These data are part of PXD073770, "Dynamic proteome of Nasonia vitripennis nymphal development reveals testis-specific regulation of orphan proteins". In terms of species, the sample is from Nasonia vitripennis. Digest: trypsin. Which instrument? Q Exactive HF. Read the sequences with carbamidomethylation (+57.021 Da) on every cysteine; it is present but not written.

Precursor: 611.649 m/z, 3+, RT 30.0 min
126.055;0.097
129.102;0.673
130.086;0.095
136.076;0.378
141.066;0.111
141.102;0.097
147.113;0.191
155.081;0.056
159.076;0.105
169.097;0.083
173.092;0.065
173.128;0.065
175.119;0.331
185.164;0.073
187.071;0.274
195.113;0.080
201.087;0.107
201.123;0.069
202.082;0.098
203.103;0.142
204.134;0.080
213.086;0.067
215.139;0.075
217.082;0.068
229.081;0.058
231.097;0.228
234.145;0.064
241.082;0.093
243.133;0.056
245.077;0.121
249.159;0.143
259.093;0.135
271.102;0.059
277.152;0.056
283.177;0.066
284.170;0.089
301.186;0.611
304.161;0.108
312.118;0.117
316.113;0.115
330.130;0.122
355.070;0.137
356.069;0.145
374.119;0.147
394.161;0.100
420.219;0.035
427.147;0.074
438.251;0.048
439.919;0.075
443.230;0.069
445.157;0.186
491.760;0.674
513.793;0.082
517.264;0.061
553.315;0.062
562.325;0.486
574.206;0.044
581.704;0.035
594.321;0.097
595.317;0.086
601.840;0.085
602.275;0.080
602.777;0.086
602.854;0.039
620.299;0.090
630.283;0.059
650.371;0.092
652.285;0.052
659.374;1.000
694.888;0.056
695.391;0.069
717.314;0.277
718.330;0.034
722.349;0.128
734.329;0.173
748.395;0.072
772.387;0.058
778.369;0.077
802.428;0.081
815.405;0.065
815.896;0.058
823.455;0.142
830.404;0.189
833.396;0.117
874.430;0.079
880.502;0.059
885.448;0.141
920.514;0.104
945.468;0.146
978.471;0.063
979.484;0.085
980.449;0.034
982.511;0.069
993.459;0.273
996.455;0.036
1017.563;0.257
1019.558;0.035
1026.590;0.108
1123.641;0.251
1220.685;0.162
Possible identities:
- ADEEAPPPPQHLIHPGK (very strong, 99%)
Modifications: none
Formula: C82H125N23O25
Monoisotopic mass: 1831.9217 Da
Explained intensity: 39%
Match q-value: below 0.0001
Measured neutral mass: 1831.925 Da
Interpreted peaks:
m/z 129.102: y1-H2O
m/z 130.086: y1-NH3
m/z 147.113: y1
m/z 159.076: a2
m/z 187.071: b2
m/z 204.134: y2
m/z 283.177: y3-H2O
m/z 301.186: y3
m/z 312.118: int EEA-H2O
m/z 316.113: b3
m/z 330.130: int EEA
m/z 374.119: int DEE
m/z 427.147: b4-H2O
m/z 438.251: y4
m/z 445.157: b4
m/z 513.793: y9^2
m/z 562.325: y10^2
m/z 659.374: y12^2
m/z 694.888: y13^2
m/z 695.391: y13^2 M+1
m/z 815.405: b15^2
m/z 1026.590: y9
m/z 1123.641: y10
m/z 1220.685: y11
Probably mixed in: TEYLSNPDER, charge 2, m/z 612.28; its peaks: y1 175.119, b2 231.097, y2 304.161, b3 394.161, y5 630.283, y6 717.314, y7 830.404, y8 993.459